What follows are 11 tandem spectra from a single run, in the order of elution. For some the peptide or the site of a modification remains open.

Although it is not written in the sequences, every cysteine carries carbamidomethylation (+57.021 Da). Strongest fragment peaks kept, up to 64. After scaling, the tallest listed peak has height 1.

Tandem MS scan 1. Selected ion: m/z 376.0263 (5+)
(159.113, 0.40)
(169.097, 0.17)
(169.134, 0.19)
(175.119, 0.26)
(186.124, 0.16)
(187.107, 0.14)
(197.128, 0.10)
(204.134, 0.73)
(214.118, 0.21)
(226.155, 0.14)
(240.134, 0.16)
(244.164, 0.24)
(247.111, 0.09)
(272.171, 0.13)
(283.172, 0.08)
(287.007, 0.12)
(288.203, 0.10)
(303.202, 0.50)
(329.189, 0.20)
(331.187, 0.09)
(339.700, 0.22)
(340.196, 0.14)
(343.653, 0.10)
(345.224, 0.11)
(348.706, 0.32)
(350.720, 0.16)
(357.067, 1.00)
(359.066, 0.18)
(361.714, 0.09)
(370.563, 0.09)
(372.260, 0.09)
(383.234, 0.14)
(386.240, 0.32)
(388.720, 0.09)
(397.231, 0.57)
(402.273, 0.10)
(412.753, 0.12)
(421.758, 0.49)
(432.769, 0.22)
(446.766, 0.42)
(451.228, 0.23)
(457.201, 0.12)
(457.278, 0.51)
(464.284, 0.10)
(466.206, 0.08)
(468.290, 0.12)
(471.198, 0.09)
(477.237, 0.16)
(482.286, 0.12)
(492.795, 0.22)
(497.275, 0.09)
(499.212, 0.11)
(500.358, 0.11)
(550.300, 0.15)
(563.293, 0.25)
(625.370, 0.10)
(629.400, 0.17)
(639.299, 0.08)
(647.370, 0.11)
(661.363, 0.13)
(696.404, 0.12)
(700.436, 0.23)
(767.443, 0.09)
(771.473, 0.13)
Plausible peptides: no confident match

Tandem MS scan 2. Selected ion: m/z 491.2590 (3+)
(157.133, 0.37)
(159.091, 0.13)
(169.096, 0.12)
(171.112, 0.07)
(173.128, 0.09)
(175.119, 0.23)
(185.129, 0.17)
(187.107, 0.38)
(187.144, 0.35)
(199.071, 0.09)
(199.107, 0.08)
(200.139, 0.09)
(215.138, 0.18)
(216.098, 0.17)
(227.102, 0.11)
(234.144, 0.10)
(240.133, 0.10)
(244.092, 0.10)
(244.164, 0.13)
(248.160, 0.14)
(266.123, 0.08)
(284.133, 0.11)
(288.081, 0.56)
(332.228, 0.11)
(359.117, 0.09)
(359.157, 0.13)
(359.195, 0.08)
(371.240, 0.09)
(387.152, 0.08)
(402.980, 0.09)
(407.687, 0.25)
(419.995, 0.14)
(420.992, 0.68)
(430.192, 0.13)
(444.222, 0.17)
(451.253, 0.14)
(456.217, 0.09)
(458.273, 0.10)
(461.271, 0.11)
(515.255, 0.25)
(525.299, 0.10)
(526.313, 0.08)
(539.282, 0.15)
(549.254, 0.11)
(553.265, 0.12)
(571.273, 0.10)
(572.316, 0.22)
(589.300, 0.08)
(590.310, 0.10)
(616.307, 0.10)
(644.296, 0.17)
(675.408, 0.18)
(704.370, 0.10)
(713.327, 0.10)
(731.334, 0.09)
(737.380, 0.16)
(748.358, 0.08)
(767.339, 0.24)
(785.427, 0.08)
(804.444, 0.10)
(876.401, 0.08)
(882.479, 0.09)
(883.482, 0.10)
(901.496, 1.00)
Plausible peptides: {"AKELM[+15.9949]PGGVNSPVR with an M+1 precursor": "75%"}
Assigned peaks:
175.119 y1
200.139 b2
371.240 y3
458.273 y4
515.255 y10^2
525.299 b5-CH4SO
572.316 y5
589.300 b5
785.427 y8
882.479 y9
883.482 y9 isotope

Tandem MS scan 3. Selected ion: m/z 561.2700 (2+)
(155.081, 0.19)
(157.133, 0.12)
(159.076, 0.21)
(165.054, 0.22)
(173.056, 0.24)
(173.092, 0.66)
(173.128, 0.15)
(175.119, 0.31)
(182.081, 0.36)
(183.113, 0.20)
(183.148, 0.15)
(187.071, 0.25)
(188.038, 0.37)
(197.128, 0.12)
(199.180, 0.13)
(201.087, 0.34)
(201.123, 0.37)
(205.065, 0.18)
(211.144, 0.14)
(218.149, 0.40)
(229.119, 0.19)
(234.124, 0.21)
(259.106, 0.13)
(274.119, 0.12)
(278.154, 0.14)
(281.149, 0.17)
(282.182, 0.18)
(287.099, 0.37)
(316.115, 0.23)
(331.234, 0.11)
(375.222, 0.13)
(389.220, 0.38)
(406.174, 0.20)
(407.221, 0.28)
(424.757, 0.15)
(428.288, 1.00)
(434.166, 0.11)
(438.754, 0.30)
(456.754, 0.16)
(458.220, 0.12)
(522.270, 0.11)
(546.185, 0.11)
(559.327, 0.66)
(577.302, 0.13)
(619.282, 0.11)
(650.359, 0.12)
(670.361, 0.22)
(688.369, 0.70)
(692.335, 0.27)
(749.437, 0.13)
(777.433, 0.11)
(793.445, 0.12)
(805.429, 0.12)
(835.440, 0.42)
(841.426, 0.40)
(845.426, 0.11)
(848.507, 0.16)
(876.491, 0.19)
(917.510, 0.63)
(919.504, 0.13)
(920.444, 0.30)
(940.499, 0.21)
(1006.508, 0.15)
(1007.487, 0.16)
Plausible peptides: {"N[+0.9840]GNFEMPLAK": "90%", "NGN[+0.9840]FEMPLAK": "5%"}
These differ only in where the modification sits.
Mods: deamidation on N1
Mass error: +2.8 ppm
Cleavages seen: 8 of 9
Order not fixed by the main ion series: A9-K10
Assigned peaks, taking the likeliest candidate:
173.056 b2
201.123 y2-NH3
218.149 y2
259.106 a3
282.182 internal-PLA
287.099 b3
331.234 y3
406.174 a4
428.288 y4
434.166 b4
546.185 b5-NH3
559.327 y5
670.361 y6-H2O
688.369 y6
835.440 y7
1006.508 y9

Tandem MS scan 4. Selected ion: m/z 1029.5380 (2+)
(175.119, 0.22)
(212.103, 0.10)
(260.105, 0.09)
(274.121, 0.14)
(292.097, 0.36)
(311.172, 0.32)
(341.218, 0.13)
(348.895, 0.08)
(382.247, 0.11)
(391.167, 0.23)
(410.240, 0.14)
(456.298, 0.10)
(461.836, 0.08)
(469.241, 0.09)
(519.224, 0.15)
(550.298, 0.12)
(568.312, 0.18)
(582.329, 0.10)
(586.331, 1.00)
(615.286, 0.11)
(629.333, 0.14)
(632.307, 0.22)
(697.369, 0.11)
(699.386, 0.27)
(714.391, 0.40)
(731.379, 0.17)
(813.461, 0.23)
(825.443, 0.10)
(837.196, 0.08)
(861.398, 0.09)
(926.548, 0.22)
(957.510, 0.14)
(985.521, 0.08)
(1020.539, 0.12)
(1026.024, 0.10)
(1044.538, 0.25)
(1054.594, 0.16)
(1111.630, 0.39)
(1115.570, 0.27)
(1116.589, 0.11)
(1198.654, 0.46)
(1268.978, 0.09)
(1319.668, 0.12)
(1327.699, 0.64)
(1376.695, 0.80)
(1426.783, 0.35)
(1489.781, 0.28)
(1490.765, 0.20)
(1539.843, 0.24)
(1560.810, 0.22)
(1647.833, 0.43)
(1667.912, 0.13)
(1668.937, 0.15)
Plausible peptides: {"VPNVSAIGGFASGTASGGAPLAR with an M+1 precursor": "99%"}
Mods: none
Cleavages seen: 11 of 22
Order not fixed by the main ion series: V1-N3, G9-F10, G13-A19, P20-A22
Assigned peaks:
175.119 y1
311.172 b3
382.247 a4
410.240 b4
456.298 y4
469.241 internal-PNVSA
550.298 b6-H2O
568.312 b6
957.510 y11
1020.539 prec-NH3^2
1044.538 y12
1115.570 y13
1319.668 y15
1376.695 y16
1489.781 y17
1560.810 y18
1647.833 y19

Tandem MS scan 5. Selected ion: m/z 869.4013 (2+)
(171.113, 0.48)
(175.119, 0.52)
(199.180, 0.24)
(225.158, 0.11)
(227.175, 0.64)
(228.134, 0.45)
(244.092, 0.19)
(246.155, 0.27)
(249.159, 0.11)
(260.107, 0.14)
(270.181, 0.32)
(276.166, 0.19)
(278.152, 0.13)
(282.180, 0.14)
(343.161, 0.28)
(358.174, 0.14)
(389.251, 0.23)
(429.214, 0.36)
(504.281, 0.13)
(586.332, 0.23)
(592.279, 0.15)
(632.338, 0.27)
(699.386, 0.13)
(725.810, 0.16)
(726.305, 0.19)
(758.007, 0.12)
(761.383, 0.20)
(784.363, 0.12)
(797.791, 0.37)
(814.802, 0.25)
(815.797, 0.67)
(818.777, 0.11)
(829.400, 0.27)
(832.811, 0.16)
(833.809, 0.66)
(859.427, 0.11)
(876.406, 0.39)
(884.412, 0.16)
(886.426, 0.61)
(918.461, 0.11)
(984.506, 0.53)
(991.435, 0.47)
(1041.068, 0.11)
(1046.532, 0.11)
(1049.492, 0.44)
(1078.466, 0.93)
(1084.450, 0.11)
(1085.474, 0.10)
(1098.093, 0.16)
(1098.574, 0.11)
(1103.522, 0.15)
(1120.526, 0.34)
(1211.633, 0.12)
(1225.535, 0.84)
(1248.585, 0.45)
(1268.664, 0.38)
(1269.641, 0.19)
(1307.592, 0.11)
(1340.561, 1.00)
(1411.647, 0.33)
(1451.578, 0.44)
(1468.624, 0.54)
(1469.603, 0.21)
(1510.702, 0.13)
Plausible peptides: {"GLVQDFSDDQ[+0.9840]QDITR": "95%", "GLVQDFSDDQQ[+0.9840]DITR": "5%"}
These differ only in where the modification sits.
Mods: deamidation on Q10
Mass error: +1.6 ppm
Cleavages seen: 13 of 14
Order not fixed by the main ion series: G1-L2
Assigned peaks, taking the likeliest candidate:
171.113 b2
175.119 y1
270.181 b3
276.166 y2
343.161 internal-VQD
389.251 y3
504.281 y4
632.338 y5
725.810 y12-H2O^2
726.305 y12-NH3^2
761.383 y6
876.406 y7
991.435 y8
1078.466 y9
1225.535 y10
1340.561 y11
1468.624 y12

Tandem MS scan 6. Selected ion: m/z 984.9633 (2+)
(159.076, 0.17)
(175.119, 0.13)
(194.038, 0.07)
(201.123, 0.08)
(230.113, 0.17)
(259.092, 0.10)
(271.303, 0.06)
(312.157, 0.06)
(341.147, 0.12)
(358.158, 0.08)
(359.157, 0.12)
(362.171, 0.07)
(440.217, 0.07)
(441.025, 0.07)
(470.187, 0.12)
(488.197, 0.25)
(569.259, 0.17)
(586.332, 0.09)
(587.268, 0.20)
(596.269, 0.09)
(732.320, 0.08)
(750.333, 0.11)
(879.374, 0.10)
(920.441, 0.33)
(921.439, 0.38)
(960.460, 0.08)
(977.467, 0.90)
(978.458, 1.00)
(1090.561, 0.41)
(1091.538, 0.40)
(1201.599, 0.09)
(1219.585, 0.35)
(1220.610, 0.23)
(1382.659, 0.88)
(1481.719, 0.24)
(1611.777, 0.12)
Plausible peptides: {"TGAEEVYQ[+0.9840]LGPLNEYER": "55%", "TGAEEVYQLGPLN[+0.9840]EYER": "40%"}
These differ only in where the modification sits.
Assigned peaks, taking the likeliest candidate:
159.076 b2
175.119 y1
230.113 b3
259.092 internal-EE
341.147 b4-H2O
358.158 internal-EEV
359.157 b4
470.187 b5-H2O
488.197 b5
569.259 b6-H2O
587.268 b6
596.269 y4
732.320 b7-H2O
750.333 b7
879.374 b8
920.441 y7
921.439 y7 isotope
960.460 y8-NH3
977.467 y8
1090.561 y9
1201.599 y10-H2O
1219.585 y10
1382.659 y11
1481.719 y12

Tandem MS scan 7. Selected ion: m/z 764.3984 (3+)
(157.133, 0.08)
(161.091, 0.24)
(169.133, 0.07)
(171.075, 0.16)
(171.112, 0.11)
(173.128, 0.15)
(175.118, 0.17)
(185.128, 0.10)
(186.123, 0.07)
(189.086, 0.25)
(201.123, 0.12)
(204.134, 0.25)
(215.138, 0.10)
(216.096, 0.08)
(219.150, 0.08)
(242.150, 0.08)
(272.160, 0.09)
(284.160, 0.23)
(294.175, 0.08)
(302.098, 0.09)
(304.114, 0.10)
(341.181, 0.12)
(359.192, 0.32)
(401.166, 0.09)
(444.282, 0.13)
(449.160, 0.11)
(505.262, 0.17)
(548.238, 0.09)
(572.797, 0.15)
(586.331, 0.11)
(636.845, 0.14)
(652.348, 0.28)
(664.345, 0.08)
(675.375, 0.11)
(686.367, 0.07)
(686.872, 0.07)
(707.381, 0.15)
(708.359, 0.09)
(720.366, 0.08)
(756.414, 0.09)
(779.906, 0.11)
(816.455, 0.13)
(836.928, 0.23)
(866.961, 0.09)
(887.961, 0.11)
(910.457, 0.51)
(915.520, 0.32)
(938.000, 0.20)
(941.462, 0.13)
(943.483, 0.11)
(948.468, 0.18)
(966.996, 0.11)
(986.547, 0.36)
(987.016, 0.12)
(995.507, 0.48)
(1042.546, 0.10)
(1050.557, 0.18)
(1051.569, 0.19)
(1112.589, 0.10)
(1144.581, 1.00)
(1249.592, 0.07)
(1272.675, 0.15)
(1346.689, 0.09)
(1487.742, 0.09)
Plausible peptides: {"STLGIFDADVKPVGTDGISVDGK": "99%"}
Mods: none
Mass error: +1.8 ppm
Cleavages seen: 13 of 22
Order not fixed by the main ion series: S1-T2, D7-D9, P12-V13, G14-D16, G17-I18, S19-V20, G22-K23
Assigned peaks:
161.091 a2
171.075 b2-H2O
171.112 internal-LG
173.128 internal-IS-CO
186.123 y2-H2O
189.086 b2
201.123 internal-IS
204.134 y2
215.138 internal-TL
272.160 internal-TLG
284.160 b3-H2O
302.098 internal-DAD
341.181 b4-H2O
359.192 b4
401.166 internal-DADV
505.262 y5
572.797 y12^2
636.845 y13^2
675.375 y7
686.367 y14^2
686.872 y14^2 isotope
836.928 y17^2
910.457 y18^2
948.468 y10
966.996 y19^2
987.016 b20^2
995.507 y20^2
1144.581 y12
1272.675 y13

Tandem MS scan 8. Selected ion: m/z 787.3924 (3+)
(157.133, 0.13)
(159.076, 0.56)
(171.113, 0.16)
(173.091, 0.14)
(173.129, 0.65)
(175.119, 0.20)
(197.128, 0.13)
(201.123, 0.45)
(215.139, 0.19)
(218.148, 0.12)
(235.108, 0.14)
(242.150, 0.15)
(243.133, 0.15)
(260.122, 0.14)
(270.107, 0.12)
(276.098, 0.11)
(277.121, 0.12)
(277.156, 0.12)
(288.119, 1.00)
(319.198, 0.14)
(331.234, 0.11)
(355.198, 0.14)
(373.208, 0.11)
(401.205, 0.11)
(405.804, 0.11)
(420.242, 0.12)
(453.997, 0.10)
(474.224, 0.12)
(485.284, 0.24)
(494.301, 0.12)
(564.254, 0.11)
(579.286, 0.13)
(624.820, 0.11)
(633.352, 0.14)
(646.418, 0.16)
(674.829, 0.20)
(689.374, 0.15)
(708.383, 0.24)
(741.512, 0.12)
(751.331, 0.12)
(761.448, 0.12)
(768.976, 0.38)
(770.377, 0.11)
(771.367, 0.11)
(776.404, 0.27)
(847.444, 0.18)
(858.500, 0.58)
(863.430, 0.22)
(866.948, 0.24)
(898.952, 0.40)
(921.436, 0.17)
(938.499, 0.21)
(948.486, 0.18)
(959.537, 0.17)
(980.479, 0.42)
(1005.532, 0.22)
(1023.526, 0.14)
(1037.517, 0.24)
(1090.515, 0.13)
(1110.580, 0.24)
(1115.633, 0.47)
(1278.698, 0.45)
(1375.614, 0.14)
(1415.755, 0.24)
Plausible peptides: {"ATDVVFSPTSN[+0.9840]YLATASADKTAK with an M+1 precursor": "25%", "ATDVVFSPTSNYLATASADKTAK with an M+2 precursor": "20%"}
The 1 Da shift has two readings: isotope or deamidation.
Assigned peaks, taking the likeliest candidate:
173.091 b2
201.123 y2-NH3
218.148 y2
260.122 a3
270.107 b3-H2O
288.119 b3
319.198 y3
633.352 y6

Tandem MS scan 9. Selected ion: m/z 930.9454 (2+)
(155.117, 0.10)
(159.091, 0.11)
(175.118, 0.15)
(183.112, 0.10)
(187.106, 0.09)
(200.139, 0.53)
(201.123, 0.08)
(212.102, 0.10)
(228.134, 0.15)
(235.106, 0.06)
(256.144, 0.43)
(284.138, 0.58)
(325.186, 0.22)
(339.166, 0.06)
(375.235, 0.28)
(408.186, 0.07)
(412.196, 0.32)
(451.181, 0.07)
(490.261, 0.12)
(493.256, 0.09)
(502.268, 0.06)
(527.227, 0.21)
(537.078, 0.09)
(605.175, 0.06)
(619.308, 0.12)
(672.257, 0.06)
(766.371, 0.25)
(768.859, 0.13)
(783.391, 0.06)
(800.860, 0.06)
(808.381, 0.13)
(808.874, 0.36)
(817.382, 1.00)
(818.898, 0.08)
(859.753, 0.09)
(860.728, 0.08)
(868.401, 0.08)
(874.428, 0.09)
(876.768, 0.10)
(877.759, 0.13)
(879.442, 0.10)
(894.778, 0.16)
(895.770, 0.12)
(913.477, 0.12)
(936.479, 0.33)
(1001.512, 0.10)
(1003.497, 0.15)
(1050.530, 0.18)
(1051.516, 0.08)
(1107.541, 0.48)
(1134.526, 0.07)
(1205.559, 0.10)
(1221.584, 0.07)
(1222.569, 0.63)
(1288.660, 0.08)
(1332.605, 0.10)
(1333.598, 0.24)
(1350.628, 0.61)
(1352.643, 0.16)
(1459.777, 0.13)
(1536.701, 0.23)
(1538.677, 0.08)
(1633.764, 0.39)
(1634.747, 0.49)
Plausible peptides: {"NLPWQN[+0.9840]GNGLFEDSLR": "99%"}
Mods: deamidation on N6
Mass error: -2.1 ppm
Cleavages seen: 12 of 15
Order not fixed by the main ion series: N1-L2, G9-L10, S14-L15
Assigned peaks:
159.091 immonium W
175.118 y1
183.112 internal-SL-H2O
200.139 a2
201.123 internal-SL
228.134 b2
256.144 internal-PW-CO
284.138 internal-PW
325.186 b3
375.235 y3
412.196 internal-PWQ
490.261 y4
493.256 b4-H2O
527.227 internal-PWQN[+0.9840]
619.308 y5
766.371 y6
768.859 y13^2
808.381 y14-H2O^2
808.874 y14-NH3^2
817.382 y14^2
936.479 y8
1050.530 y9
1107.541 y10
1222.569 y11
1332.605 y12-H2O
1333.598 y12-NH3
1350.628 y12
1536.701 y13
1633.764 y14

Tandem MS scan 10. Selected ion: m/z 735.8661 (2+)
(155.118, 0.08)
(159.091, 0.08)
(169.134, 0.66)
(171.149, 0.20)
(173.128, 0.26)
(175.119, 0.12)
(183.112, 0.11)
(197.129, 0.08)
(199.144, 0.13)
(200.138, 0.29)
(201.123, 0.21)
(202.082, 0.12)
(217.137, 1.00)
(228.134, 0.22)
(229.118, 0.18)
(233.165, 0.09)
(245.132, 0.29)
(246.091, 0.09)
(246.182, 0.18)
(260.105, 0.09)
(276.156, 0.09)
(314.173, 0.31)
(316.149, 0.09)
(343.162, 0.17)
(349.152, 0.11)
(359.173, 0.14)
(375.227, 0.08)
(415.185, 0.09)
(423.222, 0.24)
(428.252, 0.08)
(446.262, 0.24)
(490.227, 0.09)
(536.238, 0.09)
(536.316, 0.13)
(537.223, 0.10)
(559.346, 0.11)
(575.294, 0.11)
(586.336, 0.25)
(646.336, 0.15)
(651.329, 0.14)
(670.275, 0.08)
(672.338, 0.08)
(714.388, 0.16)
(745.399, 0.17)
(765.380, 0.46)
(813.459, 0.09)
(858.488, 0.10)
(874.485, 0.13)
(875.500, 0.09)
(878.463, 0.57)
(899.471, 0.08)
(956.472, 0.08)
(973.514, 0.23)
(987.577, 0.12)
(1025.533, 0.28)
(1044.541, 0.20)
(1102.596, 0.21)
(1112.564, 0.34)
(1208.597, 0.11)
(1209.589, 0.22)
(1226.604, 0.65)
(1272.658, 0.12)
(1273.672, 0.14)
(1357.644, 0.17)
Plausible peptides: {"IMNSFINDIFEK": "99%"}
Mods: none
Mass error: -3.3 ppm
Cleavages seen: 10 of 11
Order not fixed by the main ion series: E11-K12
Assigned peaks:
217.137 a2
245.132 b2
276.156 y2
343.162 internal-IND
349.152 internal-NSF
359.173 b3
423.222 y3
490.227 internal-FIND
536.316 y4
651.329 y5
765.380 y6
878.463 y7
1025.533 y8
1112.564 y9
1208.597 y10-H2O
1209.589 y10-NH3
1226.604 y10
1357.644 y11

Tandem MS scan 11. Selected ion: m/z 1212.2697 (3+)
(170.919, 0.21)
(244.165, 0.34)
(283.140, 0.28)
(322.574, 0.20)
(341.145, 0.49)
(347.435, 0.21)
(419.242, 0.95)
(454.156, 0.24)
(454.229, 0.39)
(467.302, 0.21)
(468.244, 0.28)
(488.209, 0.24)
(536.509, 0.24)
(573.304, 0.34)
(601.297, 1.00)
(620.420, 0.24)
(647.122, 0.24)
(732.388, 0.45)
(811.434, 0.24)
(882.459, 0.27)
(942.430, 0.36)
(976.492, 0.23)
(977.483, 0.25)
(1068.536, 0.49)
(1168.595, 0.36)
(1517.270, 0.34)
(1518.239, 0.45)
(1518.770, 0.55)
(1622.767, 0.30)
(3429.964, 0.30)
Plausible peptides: {"IDPTAPESMLLMPSDVLLSFDGVDIANDGTVPFR with an M+2 precursor": "60%"}
Assigned peaks:
419.242 y3
942.430 b9
976.492 y9
1168.595 b11
1622.767 y15

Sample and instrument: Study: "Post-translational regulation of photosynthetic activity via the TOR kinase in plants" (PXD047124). Taxon: Nicotiana benthamiana. Conditions of this sample: material: leaf. Protease used: trypsin. Spectra were acquired by HCD fragmentation; the instrument was Q Exactive.